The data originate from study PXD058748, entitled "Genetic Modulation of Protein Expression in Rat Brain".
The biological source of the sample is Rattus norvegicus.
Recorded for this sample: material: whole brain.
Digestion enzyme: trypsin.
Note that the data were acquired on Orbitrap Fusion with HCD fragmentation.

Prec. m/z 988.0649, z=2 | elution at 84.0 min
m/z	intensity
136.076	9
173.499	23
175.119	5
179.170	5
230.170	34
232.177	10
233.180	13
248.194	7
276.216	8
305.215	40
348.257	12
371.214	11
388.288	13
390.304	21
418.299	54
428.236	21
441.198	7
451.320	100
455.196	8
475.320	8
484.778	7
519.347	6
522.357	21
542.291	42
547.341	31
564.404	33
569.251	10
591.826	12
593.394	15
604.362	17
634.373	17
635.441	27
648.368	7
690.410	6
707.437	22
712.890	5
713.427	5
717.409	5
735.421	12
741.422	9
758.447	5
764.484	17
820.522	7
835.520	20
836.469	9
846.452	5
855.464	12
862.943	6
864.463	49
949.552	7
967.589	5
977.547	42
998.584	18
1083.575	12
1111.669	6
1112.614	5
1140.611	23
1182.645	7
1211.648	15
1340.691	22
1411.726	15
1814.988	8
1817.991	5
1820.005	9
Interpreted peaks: 451.320 = y1, 564.404 = y2, 635.441 = y3, 764.484 = y4, 835.520 = y5, 998.584 = y6, 1111.669 = y7, 418.299 = b1, 547.341 = b2, 634.373 = b3, 735.421 = b4, 864.463 = b5, 977.547 = b6, 1140.611 = b7, 1211.648 = b8, 1340.691 = b9, 1411.726 = b10, 717.409 = b4-H2O, 846.452 = b5-H2O, 390.304 = a1, 519.347 = a2, 836.469 = a5, 949.552 = a6, 1112.614 = a7, 136.076 = Imm-Y, 305.215 = intact tag
Peptide matches:
  [TMTpro]-LESTELYAEAIK[TMTpro]	99%
Formula: C77[13C]14H149N15[15N]4O28
Share of listed intensity explained: 58%
Cleavages seen: 11 of 11
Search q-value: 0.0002
Neutral mass: 1974.115 Da
Order taken from the database: none